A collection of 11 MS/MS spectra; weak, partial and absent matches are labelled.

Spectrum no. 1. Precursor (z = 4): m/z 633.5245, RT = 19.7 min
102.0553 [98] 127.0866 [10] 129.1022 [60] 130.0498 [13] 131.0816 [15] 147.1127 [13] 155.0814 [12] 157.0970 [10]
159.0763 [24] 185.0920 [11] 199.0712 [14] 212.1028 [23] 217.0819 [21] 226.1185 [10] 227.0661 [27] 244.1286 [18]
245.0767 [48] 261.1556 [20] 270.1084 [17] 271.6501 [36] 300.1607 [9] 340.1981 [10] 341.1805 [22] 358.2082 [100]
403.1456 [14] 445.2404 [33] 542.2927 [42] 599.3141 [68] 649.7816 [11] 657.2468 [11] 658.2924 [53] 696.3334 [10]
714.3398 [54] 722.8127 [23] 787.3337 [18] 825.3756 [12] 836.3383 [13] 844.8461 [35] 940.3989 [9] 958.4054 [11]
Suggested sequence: ASEDKKPSENNDEEDEDGPSPNK 99%
Modified residues: none
Identified fragments: [(102.0553, "imm E"), (127.0866, "GP-CO internal"), (129.1022, "y1-H2O"), (131.0816, "y2^2"), (147.1127, "y1"), (155.0814, "GP internal"), (157.0970, "PS-CO internal"), (159.0763, "b2"), (185.0920, "PS internal"), (199.0712, "SE-H2O internal"), (212.1028, "PN internal"), (217.0819, "SE internal"), (227.0661, "ED-H2O internal"), (244.1286, "y2-NH3"), (245.0767, "ED internal"), (261.1556, "y2"), (270.1084, "b3-H2O"), (271.6501, "y5^2"), (300.1607, "y6^2"), (340.1981, "y3-H2O"), (341.1805, "y3-NH3"), (358.2082, "y3"), (403.1456, "b4"), (445.2404, "y4"), (542.2927, "y5"), (599.3141, "y6"), (649.7816, "b12-NH3^2"), (657.2468, "PSENND internal"), (658.2924, "b12^2"), (696.3334, "y7-H2O"), (714.3398, "y7"), (722.8127, "b13^2"), (787.3337, "b14^2"), (825.3756, "y8-H2O"), (836.3383, "b15-NH3^2"), (844.8461, "b15^2"), (940.3989, "y9-H2O"), (958.4054, "y9")]

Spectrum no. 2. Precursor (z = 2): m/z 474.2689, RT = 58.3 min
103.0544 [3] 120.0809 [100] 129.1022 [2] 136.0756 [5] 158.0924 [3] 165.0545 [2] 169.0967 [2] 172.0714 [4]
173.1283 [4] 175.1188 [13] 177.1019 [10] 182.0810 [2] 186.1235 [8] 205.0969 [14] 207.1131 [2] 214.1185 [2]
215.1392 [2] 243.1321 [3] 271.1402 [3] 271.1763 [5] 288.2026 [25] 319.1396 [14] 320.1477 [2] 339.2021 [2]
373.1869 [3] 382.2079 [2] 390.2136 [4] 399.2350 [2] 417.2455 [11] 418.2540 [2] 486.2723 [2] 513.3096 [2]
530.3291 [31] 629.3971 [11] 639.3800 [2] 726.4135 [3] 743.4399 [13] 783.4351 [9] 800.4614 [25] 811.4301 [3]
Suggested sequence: FGNVLELR 99%
Modified residues: none; Species: Drosophila melanogaster
Identified fragments: [(120.0809, "imm F"), (158.0924, "y1-NH3"), (172.0714, "GN internal"), (175.1188, "y1"), (177.1019, "a2"), (186.1235, "NV-CO internal"), (205.0969, "b2"), (214.1185, "NV internal"), (215.1392, "LE-CO internal"), (243.1321, "LE internal"), (271.1402, "GNV internal"), (271.1763, "y2-NH3"), (288.2026, "y2"), (319.1396, "b3"), (399.2350, "y3-H2O"), (417.2455, "y3"), (530.3291, "y4"), (629.3971, "y5"), (726.4135, "y6-NH3"), (743.4399, "y6"), (783.4351, "y7-NH3"), (800.4614, "y7")]

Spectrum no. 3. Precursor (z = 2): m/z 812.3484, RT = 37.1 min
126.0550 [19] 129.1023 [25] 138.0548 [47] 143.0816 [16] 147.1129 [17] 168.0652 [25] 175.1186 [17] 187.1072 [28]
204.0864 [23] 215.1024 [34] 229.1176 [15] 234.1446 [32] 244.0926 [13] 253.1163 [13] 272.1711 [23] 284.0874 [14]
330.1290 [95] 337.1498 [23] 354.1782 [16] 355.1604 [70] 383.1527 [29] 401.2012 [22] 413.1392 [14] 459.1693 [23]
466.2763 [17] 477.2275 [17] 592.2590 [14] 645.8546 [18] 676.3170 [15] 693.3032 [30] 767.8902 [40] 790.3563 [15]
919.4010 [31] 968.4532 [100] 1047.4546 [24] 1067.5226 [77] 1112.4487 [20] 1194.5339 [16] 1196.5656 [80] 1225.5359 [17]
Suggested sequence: SGGNNFQENSGGNWR 90%
Modified residues: none; Species: Drosophila melanogaster
Identified fragments: [(175.1186, "y1"), (413.1392, "b5-NH3"), (676.3170, "y6"), (790.3563, "y7"), (919.4010, "y8"), (1047.4546, "y9"), (1194.5339, "y10")]

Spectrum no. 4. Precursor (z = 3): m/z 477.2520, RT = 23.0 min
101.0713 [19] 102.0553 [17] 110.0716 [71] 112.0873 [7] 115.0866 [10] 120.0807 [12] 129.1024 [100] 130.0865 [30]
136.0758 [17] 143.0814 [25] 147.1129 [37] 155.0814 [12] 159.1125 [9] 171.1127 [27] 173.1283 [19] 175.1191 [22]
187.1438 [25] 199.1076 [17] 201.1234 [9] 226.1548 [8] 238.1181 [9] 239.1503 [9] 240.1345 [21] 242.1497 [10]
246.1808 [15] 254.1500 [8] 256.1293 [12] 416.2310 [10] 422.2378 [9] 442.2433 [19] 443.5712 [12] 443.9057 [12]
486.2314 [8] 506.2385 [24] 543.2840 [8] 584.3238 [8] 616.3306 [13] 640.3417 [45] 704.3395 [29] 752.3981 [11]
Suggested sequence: TPGTLQKPTPSM(ox)R 90%
Modified residues: oxidation on M12; Species: Drosophila melanogaster
Identified fragments: [(101.0713, "imm Q"), (112.0873, "imm R-NH3"), (171.1127, "a2"), (175.1191, "y1"), (199.1076, "b2"), (238.1181, "b3-H2O"), (256.1293, "b3"), (442.2433, "y4-CH4SO"), (443.5712, "y12^3"), (443.9057, "y12^3+i"), (506.2385, "y4"), (584.3238, "y11-CH4SO^2"), (616.3306, "y11^2"), (640.3417, "y6-CH4SO"), (704.3395, "y6")]

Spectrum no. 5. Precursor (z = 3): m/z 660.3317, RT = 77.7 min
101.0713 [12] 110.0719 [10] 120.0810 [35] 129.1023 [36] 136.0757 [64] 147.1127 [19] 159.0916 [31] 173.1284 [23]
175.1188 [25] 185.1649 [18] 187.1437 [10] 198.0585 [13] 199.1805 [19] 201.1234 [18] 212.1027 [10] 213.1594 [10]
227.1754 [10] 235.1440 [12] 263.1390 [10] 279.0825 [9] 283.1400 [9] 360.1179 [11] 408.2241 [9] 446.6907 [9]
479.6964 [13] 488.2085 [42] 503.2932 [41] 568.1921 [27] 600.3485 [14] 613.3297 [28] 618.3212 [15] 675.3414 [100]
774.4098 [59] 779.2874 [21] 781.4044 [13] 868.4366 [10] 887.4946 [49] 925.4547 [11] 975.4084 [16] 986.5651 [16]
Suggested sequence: M(ox)MAM(ox)APNLTVLVGDTVGAR 50% or MM(ox)AM(ox)APNLTVLVGDTVGAR 45%
Too few site-determining ions to place the modification firmly.
Identified fragments for the leading candidate: [(173.1284, "TV-CO internal"), (175.1188, "y1"), (185.1649, "VL-CO internal"), (201.1234, "TV internal"), (212.1027, "PN internal"), (213.1594, "VL internal"), (279.0825, "b2"), (283.1400, "APN internal"), (503.2932, "y5"), (568.1921, "b5"), (618.3212, "y6"), (675.3414, "y7"), (774.4098, "y8"), (779.2874, "b7"), (887.4946, "y9"), (975.4084, "b9-H2O"), (986.5651, "y10")]

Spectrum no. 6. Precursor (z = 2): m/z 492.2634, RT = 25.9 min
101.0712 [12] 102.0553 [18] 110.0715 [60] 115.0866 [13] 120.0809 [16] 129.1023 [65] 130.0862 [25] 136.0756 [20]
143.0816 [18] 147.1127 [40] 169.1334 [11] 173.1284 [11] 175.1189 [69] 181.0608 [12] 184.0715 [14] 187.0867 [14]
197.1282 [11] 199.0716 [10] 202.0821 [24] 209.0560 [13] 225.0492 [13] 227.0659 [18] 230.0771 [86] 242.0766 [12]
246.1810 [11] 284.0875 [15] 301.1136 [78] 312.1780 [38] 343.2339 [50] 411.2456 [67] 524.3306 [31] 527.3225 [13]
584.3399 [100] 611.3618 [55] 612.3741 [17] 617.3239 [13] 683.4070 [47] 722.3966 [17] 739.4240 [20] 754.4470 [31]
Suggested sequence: NDAVGPSPVK 99%
Modified residues: none; Species: Drosophila melanogaster
Identified fragments: [(129.1023, "y1-H2O"), (130.0862, "y1-NH3"), (147.1127, "y1"), (169.1334, "PV-CO internal"), (197.1282, "PV internal"), (202.0821, "a2"), (230.0771, "b2"), (246.1810, "y2"), (284.0875, "b3-NH3"), (301.1136, "b3"), (343.2339, "y3"), (527.3225, "y5"), (584.3399, "y6"), (683.4070, "y7"), (754.4470, "y8")]

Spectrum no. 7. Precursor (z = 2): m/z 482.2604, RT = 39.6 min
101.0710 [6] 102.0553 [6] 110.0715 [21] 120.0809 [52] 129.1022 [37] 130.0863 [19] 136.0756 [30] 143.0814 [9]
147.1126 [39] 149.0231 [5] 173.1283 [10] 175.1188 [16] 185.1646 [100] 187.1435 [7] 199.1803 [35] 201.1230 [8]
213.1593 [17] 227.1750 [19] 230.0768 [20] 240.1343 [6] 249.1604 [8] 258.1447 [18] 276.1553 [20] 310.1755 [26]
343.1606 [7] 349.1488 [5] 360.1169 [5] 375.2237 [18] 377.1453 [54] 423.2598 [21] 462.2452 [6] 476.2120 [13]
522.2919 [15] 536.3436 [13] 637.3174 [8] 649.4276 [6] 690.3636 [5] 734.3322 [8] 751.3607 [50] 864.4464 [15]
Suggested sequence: VLQM(ox)TIDK 95%
Modified residues: oxidation on M4; Species: Drosophila melanogaster
Identified fragments: [(101.0710, "imm Q"), (129.1022, "y1-H2O"), (130.0863, "y1-NH3"), (147.1126, "y1"), (185.1646, "a2"), (213.1593, "b2"), (375.2237, "y3"), (377.1453, "QM(ox)T internal"), (734.3322, "y6-NH3"), (751.3607, "y6"), (864.4464, "y7")]

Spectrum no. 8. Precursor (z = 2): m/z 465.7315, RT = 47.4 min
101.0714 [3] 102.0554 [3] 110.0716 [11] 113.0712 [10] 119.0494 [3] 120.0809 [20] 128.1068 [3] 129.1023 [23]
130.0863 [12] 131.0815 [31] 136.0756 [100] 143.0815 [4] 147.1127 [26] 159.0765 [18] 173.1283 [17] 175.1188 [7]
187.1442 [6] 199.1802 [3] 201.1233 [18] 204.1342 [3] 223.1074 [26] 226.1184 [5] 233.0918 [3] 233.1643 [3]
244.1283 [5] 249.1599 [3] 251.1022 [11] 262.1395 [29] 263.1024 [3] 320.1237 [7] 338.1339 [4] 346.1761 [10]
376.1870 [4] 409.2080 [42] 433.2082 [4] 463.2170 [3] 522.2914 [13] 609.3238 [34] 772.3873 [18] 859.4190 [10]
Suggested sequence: ASYSIFDK 99%
Modified residues: none
Identified fragments: [(120.0809, "imm F"), (129.1023, "y1-H2O"), (130.0863, "y1-NH3"), (131.0815, "a2"), (136.0756, "imm Y"), (147.1127, "y1"), (159.0765, "b2"), (173.1283, "SI-CO internal"), (201.1233, "SI internal"), (223.1074, "SY-CO internal"), (233.0918, "SY-H2O internal"), (244.1283, "y2-H2O"), (251.1022, "SY internal"), (262.1395, "y2"), (263.1024, "FD internal"), (320.1237, "SYS-H2O internal"), (338.1339, "SYS internal"), (376.1870, "IFD internal"), (409.2080, "y3"), (463.2170, "SIFD internal"), (522.2914, "y4"), (609.3238, "y5"), (772.3873, "y6"), (859.4190, "y7")]

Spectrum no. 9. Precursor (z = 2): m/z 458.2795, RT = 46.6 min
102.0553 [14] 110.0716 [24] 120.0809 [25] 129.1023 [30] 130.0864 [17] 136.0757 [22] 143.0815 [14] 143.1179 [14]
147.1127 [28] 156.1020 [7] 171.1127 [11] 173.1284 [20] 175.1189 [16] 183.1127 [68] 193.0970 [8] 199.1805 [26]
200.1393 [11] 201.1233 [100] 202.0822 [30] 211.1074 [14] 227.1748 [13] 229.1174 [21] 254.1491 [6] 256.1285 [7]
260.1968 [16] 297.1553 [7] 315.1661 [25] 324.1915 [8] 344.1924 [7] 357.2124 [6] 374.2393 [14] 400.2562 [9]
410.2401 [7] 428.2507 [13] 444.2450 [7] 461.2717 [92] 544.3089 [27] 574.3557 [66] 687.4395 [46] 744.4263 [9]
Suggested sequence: EVLLSNIK 99%
Modified residues: none; Species: Drosophila melanogaster
Identified fragments: [(102.0553, "a1"), (129.1023, "y1-H2O"), (130.0864, "y1-NH3"), (147.1127, "y1"), (199.1805, "LL-CO internal"), (201.1233, "a2"), (202.0822, "SN internal"), (211.1074, "b2-H2O"), (227.1748, "LL internal"), (229.1174, "b2"), (260.1968, "y2"), (297.1553, "LSN-H2O internal"), (315.1661, "LSN internal"), (324.1915, "b3-H2O"), (357.2124, "y3-NH3"), (374.2393, "y3"), (428.2507, "LLSN internal"), (444.2450, "y4-NH3"), (461.2717, "y4"), (574.3557, "y5"), (687.4395, "y6")]

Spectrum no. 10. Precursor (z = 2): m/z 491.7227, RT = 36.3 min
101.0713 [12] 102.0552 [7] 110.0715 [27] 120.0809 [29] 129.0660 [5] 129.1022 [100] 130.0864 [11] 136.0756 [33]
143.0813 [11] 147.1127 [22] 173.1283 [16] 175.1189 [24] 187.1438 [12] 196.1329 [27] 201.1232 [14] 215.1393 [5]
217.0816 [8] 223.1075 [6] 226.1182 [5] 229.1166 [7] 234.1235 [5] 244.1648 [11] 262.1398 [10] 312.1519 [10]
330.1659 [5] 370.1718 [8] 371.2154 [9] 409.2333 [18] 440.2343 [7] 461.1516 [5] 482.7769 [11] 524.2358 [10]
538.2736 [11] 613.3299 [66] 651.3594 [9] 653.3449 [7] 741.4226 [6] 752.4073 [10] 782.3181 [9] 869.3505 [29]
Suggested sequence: ISEEDFDK 99%
Modified residues: none; Species: Drosophila melanogaster
Identified fragments: [(102.0552, "imm E"), (120.0809, "imm F"), (129.1022, "y1-H2O"), (130.0864, "y1-NH3"), (147.1127, "y1"), (173.1283, "a2"), (201.1232, "b2"), (262.1398, "y2"), (312.1519, "b3-H2O"), (330.1659, "b3"), (461.1516, "SEED internal"), (524.2358, "y4"), (782.3181, "y6"), (869.3505, "y7")]

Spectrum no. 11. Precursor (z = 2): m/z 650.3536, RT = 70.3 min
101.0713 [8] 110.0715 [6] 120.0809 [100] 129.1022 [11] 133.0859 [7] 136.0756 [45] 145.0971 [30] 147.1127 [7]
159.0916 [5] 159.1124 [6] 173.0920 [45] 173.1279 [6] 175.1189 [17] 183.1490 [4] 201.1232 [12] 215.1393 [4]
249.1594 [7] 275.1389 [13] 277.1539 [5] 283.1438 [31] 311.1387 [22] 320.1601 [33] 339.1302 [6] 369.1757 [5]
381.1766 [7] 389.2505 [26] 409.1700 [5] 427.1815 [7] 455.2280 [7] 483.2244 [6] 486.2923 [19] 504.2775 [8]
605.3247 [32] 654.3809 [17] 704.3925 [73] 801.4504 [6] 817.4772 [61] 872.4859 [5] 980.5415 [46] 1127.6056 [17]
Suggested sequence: TAFYIVTDTLR 99%
Modified residues: none; Species: Drosophila melanogaster
Identified fragments: [(120.0809, "imm F"), (136.0756, "imm Y"), (145.0971, "a2"), (173.0920, "b2"), (173.1279, "VT-CO internal"), (175.1189, "y1"), (201.1232, "VT internal"), (215.1393, "TL internal"), (249.1594, "YI-CO internal"), (277.1539, "YI internal"), (283.1438, "FY-CO internal"), (311.1387, "FY internal"), (320.1601, "b3"), (389.2505, "y3"), (455.2280, "a4"), (483.2244, "b4"), (504.2775, "y4"), (605.3247, "y5"), (704.3925, "y6"), (817.4772, "y7"), (980.5415, "y8"), (1127.6056, "y9")]

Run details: In terms of species, the sample is from Drosophila melanogaster. The proteins underwent trypsin digestion. Instrument: Q Exactive (fragmentation by HCD).